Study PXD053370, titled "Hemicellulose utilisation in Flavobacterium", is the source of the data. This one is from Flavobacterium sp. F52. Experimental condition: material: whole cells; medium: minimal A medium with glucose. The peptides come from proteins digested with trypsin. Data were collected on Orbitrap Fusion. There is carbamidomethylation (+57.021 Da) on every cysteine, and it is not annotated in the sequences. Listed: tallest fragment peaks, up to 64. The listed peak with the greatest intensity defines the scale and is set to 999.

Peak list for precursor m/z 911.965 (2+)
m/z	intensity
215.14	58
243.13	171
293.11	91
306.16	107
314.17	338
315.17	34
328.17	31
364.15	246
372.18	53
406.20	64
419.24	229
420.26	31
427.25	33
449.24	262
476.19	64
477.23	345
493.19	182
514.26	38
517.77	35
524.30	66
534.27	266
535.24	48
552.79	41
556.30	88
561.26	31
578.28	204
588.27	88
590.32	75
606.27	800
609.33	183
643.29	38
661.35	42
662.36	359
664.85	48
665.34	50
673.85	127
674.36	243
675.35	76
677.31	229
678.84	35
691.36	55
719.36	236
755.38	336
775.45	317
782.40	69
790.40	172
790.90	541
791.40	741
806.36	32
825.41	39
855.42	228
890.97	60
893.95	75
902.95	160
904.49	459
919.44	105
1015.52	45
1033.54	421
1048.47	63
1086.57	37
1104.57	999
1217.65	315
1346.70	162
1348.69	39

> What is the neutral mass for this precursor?
The calculation (m/z − 1.00728) × 2 returns 1821.915 Da.

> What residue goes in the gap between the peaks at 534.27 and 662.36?
Delta = 128.09; match: lysine (K) (residue mass 128.09).

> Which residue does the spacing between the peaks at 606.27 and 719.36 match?
The spacing comes out at 113.09. That corresponds to leucine or isoleucine (L/I), residue mass 113.08.

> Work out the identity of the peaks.
a2: 215.14
b2: 243.13
int YE: 293.11
y2: 306.16
b3: 314.17
int EAY: 364.15
int EEL: 372.18
int YEL: 406.20
y3: 419.24
a4: 449.24
b4: 477.23
int EAYE: 493.19
y4: 534.27
y9^2: 552.79
a5: 578.28
b5-18: 588.27
b5: 606.27
y10^2: 609.33
y5: 662.36
y11-18^2: 664.85
y11-17^2: 665.34
y11^2: 673.85
a6: 691.36
b6: 719.36
y12^2: 755.38
y6: 775.45
y13-17^2: 782.40
b7: 790.40
y13^2: 790.90
y13^2 M+1: 791.40
y14^2: 855.42
precursor-18^2: 902.95
y7: 904.49
b8: 919.44
y8-18: 1015.52
y8: 1033.54
b9: 1048.47
y9-18: 1086.57
y9: 1104.57
y10: 1217.65
y11: 1346.70

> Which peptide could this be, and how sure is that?
IEAYELAEELKDIMR
Probability correct: 99%
Not ruled out: -